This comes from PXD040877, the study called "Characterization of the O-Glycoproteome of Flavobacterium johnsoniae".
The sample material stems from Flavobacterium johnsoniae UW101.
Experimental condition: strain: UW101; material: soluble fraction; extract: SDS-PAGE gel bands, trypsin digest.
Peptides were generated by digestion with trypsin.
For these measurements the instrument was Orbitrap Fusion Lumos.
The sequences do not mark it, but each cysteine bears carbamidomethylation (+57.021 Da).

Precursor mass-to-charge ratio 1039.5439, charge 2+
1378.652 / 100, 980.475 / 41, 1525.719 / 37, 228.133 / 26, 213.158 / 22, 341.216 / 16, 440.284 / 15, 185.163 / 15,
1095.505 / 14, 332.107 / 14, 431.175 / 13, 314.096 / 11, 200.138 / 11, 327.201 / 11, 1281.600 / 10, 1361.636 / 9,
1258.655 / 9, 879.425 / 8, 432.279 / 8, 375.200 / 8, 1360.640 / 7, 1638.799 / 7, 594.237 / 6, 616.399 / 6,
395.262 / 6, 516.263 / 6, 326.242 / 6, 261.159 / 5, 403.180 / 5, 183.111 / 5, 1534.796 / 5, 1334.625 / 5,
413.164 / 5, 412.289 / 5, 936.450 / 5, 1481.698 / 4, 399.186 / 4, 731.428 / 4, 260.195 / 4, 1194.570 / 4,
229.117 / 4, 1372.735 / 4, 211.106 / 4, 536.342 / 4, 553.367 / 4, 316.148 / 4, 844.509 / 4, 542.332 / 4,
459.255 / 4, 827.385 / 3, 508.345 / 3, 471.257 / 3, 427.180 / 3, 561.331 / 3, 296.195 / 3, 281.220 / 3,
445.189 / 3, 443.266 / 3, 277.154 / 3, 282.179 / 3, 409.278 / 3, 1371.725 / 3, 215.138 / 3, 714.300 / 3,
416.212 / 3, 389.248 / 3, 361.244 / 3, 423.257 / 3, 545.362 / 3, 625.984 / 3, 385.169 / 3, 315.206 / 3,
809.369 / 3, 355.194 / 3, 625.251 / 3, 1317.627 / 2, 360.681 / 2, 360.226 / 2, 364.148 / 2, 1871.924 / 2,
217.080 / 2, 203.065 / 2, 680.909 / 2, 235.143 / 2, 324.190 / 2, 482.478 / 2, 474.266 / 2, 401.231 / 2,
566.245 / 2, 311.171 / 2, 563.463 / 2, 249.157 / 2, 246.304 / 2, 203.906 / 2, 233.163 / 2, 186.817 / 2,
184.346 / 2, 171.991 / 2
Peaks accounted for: 389.248 y3+ +SVR[+28.0313] | 561.331 y5+ +AT | 879.425 y8+ +GTC | 980.475 y9+ +T | 1095.505 y10+ +D | 1194.570 y11+ +V | 1281.600 y12+ +S | 1378.652 y13+ +P | 1525.719 y14+ +F | 1638.799 y15+ +I | 213.158 b2+ +LV | 326.242 b3+ +L | 440.284 b4+ +N | 553.367 b5+ +I | 1360.640 y13-H2O+ | 1361.636 y13-NH3+ | 423.257 b4-NH3+ | 536.342 b5-NH3+ | 185.163 a2+ | 412.289 a4+ | 200.138 internal LN-CO | 217.080 internal DT | 228.133 internal LN | 233.163 internal IF-CO | 261.159 internal IF | 316.148 internal VDT | 327.201 internal VLN | 341.216 internal LNI | 375.200 internal NIF | 399.186 internal PSVD | 403.180 internal SVDT
Match: LVLNIFPSVDTGTCATSVR[+28.0313] - 0.85
Chemical formula: C91H152N24O29S
Precursor mass error: -7.0 ppm
Intensity explained: 62%
Backbone bonds with an ion: 12 of 18
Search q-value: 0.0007
Order not shown by the fragments: L1-V2, G12-C14, A15-T16, S17-R19